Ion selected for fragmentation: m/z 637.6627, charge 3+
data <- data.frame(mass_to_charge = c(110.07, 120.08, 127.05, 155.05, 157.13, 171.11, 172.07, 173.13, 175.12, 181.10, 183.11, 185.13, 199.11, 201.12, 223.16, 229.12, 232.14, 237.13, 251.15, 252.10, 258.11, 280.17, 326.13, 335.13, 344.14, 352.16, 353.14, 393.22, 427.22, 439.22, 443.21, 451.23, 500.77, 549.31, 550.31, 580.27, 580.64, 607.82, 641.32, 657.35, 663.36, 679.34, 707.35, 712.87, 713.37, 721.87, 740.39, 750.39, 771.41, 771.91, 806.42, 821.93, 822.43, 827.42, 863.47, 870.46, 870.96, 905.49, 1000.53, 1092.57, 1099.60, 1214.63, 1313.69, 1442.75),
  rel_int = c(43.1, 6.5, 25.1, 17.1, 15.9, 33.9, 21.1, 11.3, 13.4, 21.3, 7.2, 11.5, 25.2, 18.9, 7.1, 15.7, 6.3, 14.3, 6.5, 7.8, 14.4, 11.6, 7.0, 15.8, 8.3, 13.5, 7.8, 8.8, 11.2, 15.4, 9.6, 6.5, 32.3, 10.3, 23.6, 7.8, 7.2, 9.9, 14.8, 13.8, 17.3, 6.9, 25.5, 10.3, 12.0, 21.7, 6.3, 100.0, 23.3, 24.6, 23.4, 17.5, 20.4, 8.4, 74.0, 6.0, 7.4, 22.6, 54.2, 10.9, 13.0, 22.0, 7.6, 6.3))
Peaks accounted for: 110.07: imm(H) | 120.08: imm(F) | 155.05: b2-NH3+ | 171.11: int. PT-CO | 172.07: b2+ | 173.13: int. TV-CO | 175.12: y1+ | 181.10: int. PT-H2O | 183.11: int. TV-H2O | 199.11: int. PT | 201.12: int. TV | 223.16: int. HI-CO | 229.12: int. VE | 237.13: int. VH | 251.15: int. HI | 252.10: b3-NH3+ | 326.13: int. EVD-H2O | 344.14: int. EVD | 352.16: b4-H2O+ | 353.14: b4-NH3+ | 393.22: y3+ | 427.22: int. PTVE | 443.21: int. VEVD | 451.23: b5-H2O+ | 500.77: y9++ | 549.31: y5+ | 550.31: y10++ | 580.27: b6-H2O+ | 580.64: y16+++ | 607.82: y11++ | 641.32: int. PTVEVD | 657.35: y12++ | 663.36: y6+ | 679.34: b7-H2O+ | 712.87: y13-H2O++ | 713.37: y13-H2O++ iso1 | 721.87: y13++ | 750.39: y7+ | 771.41: y14++ | 771.91: y14++ iso1 | 821.93: y15++ | 822.43: y15++ iso1 | 863.47: y8+ | 870.46: y16++ | 870.96: y16++ iso1 | 1000.53: y9+ | 1099.60: y10+ | 1214.63: y11+ | 1313.69: y12+ | 1442.75: y13+
Peptide: GNPTVEVDVHISNGVFAR [99%]
PTMs: none | Chemical formula: C83H131N25O27 | Protein match: Enolase (PGH1, P26300) | Residues: 17-34 | Measured neutral mass: 1909.966 Da | Stretches of unproven order: G1-N2, G14-V15, F16-A17

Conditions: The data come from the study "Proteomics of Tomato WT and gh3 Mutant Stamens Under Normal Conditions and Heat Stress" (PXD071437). Source species: Solanum lycopersicum. The sample: strain: Micro-Tom; material: stamens from 10 mm floral buds. Digestion: trypsin. Instrument = Q Exactive.